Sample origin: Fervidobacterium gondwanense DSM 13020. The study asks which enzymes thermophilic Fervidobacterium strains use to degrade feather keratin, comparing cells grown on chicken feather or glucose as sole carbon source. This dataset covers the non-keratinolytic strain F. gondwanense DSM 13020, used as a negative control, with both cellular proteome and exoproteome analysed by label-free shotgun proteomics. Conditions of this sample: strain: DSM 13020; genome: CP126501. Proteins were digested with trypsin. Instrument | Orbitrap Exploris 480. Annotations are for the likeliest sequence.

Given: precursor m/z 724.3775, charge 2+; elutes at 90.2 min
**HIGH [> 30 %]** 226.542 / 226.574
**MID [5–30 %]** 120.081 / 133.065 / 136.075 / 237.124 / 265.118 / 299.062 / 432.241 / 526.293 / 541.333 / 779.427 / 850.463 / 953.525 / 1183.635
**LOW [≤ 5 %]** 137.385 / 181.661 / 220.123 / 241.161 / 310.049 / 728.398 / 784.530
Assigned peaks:
immonium F 120.081
immonium Y 136.075
a2 237.124
b2 265.118
y4 432.241
y7 779.427
y8 850.463
y11 1183.635
Proposed sequence: TYFSVAFLSEVGK
Certainty: 0.90
Not ruled out: none
Molecular formula: C69H102N14O20
Calculated mass: 1446.7395 Da
Precursor mass error: +0.7 ppm
Intensity explained: 31%
Backbone bonds with an ion: 4 of 12
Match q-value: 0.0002
Organism: Fervidobacterium gondwanense
Neutral mass: 1446.740 Da